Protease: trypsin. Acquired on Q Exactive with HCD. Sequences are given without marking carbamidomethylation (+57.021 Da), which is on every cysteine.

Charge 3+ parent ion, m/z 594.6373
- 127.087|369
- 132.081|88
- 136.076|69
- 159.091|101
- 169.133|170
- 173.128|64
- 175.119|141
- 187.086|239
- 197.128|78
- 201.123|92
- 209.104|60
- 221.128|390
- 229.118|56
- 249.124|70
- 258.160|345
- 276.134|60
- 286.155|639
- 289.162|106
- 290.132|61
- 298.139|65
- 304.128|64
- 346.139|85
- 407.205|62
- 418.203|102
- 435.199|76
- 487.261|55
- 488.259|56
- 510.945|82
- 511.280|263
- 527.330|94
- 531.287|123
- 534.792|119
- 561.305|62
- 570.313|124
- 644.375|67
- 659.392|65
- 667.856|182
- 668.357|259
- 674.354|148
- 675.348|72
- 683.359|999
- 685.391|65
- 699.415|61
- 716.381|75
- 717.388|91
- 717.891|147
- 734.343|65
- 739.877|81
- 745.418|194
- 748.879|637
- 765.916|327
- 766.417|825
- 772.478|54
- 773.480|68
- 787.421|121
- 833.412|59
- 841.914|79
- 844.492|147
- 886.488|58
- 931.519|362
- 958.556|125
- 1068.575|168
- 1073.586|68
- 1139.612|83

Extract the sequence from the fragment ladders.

Precursor (3+) at m/z 594.6373: neutral mass 1780.890 Da.

Beginning at water plus a proton (19.018), read the y ions from the C-terminus:
y1 175.119: +156.101 = R
y? 289.162: +114.043 = tentatively N, or G + G
y? 418.203: +129.041 = E
y? 531.287: +113.084 = L/I
y? 644.375: +113.088 = L/I
y? 745.418: +101.043 = T
y? 844.492: +99.074 = V
y? 931.519: +87.027 = S
y? 1068.575: +137.056 = H
y? 1139.612: +71.037 = A
Last y ion to MH+: 642.29 = residues left unassigned

Together the steps give {642.29}AHSVTLLE{114.043}R, with each open stretch written as its mass. Mass does not tell L from I, so L stands for either.

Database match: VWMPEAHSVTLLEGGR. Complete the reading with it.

642.29 Da is VWMPE, whose residues add up to 642.284.
114.043 Da is GG, whose residues add up to 114.043.
Its calculated mass is 1780.893 Da, and the precursor gives 1780.890.

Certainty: 99%
What each peak is:
* 175.119 = y1
* 289.162 = y3
* 418.203 = y4
* 531.287 = y5
* 644.375 = y6
* 745.418 = y7
* 844.492 = y8
* 931.519 = y9
* 1068.575 = y10
* 534.792 = y10^2
* 1139.612 = y11
* 570.313 = y11^2
* 683.359 = y13^2
* 748.879 = y14^2
* 841.914 = y15^2
* 286.155 = b2
* 561.305 = y11-H2O^2
* 674.354 = y13-H2O^2
* 739.877 = y14-H2O^2
* 833.412 = y15-NH3^2
* 258.160 = a2
* 173.128 = VT-CO internal
* 201.123 = VT internal
* 209.104 = AH internal
* 298.139 = PEA internal
* 435.199 = PEAH internal
* 159.091 = W immonium